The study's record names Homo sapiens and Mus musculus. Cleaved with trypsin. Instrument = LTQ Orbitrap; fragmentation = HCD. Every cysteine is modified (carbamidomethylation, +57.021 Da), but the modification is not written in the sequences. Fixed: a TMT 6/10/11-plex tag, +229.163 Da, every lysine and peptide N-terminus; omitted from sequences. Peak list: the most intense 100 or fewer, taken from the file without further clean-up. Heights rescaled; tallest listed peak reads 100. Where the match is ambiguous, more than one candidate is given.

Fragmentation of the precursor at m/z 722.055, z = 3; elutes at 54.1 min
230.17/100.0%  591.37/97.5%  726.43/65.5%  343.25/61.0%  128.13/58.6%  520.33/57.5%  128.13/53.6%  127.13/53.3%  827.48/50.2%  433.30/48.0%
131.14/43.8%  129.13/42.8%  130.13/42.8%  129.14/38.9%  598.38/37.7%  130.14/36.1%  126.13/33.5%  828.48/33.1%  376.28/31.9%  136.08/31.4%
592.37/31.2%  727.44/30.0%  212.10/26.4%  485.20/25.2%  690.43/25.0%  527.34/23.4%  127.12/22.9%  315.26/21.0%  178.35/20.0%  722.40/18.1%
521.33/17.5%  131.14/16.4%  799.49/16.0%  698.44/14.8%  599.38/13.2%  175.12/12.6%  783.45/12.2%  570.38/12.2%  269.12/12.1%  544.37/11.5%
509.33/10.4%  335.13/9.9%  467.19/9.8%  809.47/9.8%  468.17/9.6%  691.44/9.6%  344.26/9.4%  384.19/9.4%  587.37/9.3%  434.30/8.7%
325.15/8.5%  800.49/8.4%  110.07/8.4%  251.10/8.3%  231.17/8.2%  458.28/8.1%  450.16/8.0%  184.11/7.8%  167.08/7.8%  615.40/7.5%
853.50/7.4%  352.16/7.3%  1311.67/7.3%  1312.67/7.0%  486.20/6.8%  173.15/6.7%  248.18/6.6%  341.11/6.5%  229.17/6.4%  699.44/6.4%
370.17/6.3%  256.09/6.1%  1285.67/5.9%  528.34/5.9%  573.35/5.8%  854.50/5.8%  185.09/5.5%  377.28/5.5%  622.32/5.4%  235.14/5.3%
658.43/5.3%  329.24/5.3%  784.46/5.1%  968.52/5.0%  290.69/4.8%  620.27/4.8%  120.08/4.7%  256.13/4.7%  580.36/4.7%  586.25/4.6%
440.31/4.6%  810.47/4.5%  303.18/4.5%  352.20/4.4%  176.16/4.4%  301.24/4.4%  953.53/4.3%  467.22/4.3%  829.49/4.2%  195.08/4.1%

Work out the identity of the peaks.
  376.28 y1
  433.30 y2
  520.33 y3
  591.37 y4
  690.43 y5
  853.50 y6
  968.52 y7
  343.25 b1
  440.31 b2
  527.34 b3
  598.38 b4
  726.43 b5
  827.48 b6
  1311.67 b11
  573.35 y4-H2O
  509.33 b3-H2O
  580.36 b4-H2O
  809.47 b6-H2O
  315.26 a1
  570.38 a4
  698.44 a5
  799.49 a6
  167.08 internal PS-H2O
  184.11 internal PN-CO
  185.09 internal PS
  212.10 internal PN
  256.13 internal PSA
  269.12 internal PNG
  370.17 internal TPNG
  384.19 internal PSAQ
  485.20 internal PNGTD
  136.08 Y immonium
  230.17 whole tag
  126.13 reporter ion
  127.12 reporter ion
  127.13 reporter ion
  128.13 reporter ion
  128.13 reporter ion
  129.13 reporter ion
  129.14 reporter ion
  130.13 reporter ion
  130.14 reporter ion
  131.14 reporter ion
  131.14 reporter ion
  231.17 whole tag 13C
  344.26 b1 13C
  377.28 y1 13C
  434.30 y2 13C
  486.20 internal PNGTD 13C
  521.33 y3 13C
  528.34 b3 13C
  592.37 y4 13C
  599.38 b4 13C
  691.44 y5 13C
  699.44 a5 13C
  727.44 b5 13C
  800.49 a6 13C
  810.47 b6-H2O 13C
  828.48 b6 13C
  829.49 b6 13C2
  854.50 y6 13C
  1312.67 b11 13C

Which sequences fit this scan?
* LPSAQTPNGTDYVASGK | confident, 99%

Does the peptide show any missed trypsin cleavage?
There are none.

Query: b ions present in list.
b1, b2, b3, b4, b5, b6 and b11.

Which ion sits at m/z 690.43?
The ion at m/z 690.43 is y5, corresponding to the last 5 residues (VASGK), charge 1+.

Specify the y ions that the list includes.
y1, y2, y3, y4, y5, y6 and y7.